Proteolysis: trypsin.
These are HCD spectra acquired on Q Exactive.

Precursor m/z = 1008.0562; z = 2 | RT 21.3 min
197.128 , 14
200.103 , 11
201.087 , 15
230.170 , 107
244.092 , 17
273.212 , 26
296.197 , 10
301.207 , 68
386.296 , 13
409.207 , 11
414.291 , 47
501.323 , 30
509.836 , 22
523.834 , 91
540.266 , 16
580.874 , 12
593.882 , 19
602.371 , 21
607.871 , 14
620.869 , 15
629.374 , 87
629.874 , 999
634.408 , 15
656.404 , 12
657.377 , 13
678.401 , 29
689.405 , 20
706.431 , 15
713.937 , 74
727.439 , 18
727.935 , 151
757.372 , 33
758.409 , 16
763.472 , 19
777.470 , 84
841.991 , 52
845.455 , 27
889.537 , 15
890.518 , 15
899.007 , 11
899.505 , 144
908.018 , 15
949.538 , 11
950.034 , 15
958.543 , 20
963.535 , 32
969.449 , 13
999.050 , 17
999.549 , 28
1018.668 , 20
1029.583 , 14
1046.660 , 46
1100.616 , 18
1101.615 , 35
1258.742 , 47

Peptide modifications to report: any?
Affirmative: a TMT 6/10/11-plex tag on the N-terminus and a TMT 6/10/11-plex tag on K6.

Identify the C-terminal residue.
A (alanine).

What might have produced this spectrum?
[+229.1629]-ALSTSK[+229.1629]PDPVVEDQA
Estimated probability: 0.99
Other possibilities: none close

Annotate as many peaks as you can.
197.128 int PV
200.103 y2-H2O+
201.087 y2-NH3+
230.170 tag ion
244.092 int DQ
273.212 a1+
296.197 int PVV
301.207 b1+
386.296 a2+
409.207 int PDPV
414.291 b2+
501.323 b3+
540.266 int PVVED
602.371 b4+
620.869 b8-H2O++
629.874 b8++
657.377 int SK[+229.1629]PD
678.401 b9++
689.405 b5+
727.935 b10++
757.372 y7+
777.470 b11++
841.991 b12++
899.505 b13++
963.535 b14++
969.449 y9+
999.050 prec-H2O++
999.549 prec-NH3++
1018.668 a6+
1046.660 b6+
1258.742 b8+